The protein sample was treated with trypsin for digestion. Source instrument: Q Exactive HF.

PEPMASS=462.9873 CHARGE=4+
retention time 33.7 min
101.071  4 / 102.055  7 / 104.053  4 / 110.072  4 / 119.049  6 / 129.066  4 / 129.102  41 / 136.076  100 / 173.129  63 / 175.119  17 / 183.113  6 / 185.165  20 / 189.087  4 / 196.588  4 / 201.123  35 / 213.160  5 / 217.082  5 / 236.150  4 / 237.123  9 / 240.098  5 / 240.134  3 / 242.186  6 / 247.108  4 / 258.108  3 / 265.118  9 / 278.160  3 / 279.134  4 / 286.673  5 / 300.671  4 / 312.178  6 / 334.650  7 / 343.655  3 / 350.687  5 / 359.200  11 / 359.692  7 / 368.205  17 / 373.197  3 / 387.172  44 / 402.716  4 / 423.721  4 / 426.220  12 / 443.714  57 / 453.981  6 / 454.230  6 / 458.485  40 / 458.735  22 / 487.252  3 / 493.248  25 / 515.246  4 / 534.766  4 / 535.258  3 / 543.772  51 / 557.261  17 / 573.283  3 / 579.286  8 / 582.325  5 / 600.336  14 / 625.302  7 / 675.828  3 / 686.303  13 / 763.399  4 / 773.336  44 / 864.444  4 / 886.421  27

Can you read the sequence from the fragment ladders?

Neutral mass 1847.920 Da (precursor m/z 462.9873, 4+).

y-ion ladder, read starting at the C-terminus, from H2O plus a proton (19.018):
y1 175.119: +156.101 = R
y2 312.178: +137.059 = H
y3 426.220: +114.042 = N
y4 557.261: +131.041 = M
y5 686.303: +129.042 = E
y6 773.336: +87.033 = S
y7 886.421: +113.085 = L/I
Step from the last y ion to MH+: 962.51 = a gap that this step does not resolve

The b-ion series, read from the N-terminus, with a start of 1.007 (one proton):
b2 242.186: +241.179 = a gap, perhaps K + L/I
b? 600.336: +358.150 = a gap that this step does not resolve
b? 763.399: +163.063 = Y
b? 864.444: +101.045 = T

Joining the ladders at b 864.444 and y 886.421: 99.07 = V

Putting the steps together: <gap 241.179><gap 358.150>YTVLSEMNHR. This is not a full sequence. L stands for leucine or isoleucine, which have the same mass.

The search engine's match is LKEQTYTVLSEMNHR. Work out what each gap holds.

The gap of 241.179 is LK, calculated 241.179.
The gap of 358.150 is EQT, calculated 358.149.
Its calculated mass is 1847.920 Da, and the precursor gives 1847.920.

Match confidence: 99%
Explained peaks:
imm Y	136.08
int(TV-CO)	173.13
y7++	443.71
y9++	543.77
y6++	387.17
y6	773.34
parent-H2O++++	458.49
int(TV)	201.12
y7	886.42
y8++	493.25
parent-NH3++++	458.74
int(VL-CO)	185.17
y4	557.26
y1	175.12
b5	600.34
y5	686.30
y3	426.22
int(TY-CO)	237.12
int(TY)	265.12
y14+++	579.29
y5-H2O++	334.65
y10++	625.30
imm E	102.06
int(TV-H2O)	183.11
b2	242.19
y2	312.18
int(VL)	213.16
int(SE)	217.08
int(EQ-H2O)	240.10
b6	763.40
imm H	110.07
b7-H2O++	423.72
int(SE-CO)	189.09
b7	864.44
y4++	279.13
y9-H2O++	534.77
b5++	300.67
imm Q	101.07
int(TY-H2O)	247.11
imm M	104.05
int(KEQT)	487.25
b6-H2O++	373.20
y5++	343.66
y9-NH3++	535.26
y11++	675.83
int(EQ)	258.11